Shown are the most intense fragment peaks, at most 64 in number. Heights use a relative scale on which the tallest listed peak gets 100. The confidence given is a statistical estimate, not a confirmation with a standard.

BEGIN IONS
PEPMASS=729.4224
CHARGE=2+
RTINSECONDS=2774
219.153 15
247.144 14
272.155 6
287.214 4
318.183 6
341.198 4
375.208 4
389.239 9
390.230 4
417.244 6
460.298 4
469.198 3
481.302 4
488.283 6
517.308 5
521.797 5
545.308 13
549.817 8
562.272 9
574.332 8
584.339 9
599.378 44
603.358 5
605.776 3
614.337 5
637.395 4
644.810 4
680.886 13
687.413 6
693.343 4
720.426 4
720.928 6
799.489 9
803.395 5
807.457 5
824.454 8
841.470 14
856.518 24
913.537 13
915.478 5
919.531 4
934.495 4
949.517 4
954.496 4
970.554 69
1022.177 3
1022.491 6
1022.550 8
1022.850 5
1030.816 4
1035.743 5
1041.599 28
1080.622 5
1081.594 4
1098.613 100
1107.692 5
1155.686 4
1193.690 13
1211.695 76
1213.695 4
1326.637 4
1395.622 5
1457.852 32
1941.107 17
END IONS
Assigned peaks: 389.24 y3, 599.38 y5, 799.49 y7, 856.52 y8, 913.54 y9, 970.55 y10, 1041.60 y11, 1098.61 y12, 549.82 y12++, 1211.70 y13, 247.14 b2, 417.24 b4, 488.28 b5, 545.31 b6, 1080.62 y12-H2O, 1081.59 y12-NH3, 1193.69 y13-H2O, 841.47 b10-H2O, 219.15 a2, 720.43 parent-H2O++, 318.18 int FIG, 720.93 parent-H2O++ isotope
Interpretation: VFIGAGGGSLPLLEK, probability 99%
Modifications: none
Error: +0.9 ppm
Protein match: Probable malate:quinone oxidoreductase (mqo, A5FGX2)
Organism: Flavobacterium johnsoniae
Order taken from the database: V1-F2, S9-L10, P11-L12, L13-K15

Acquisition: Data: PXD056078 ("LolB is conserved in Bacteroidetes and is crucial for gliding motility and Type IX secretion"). The biological source of the sample is Flavobacterium johnsoniae. Protease: trypsin. Instrument of acquisition: timsTOF Pro.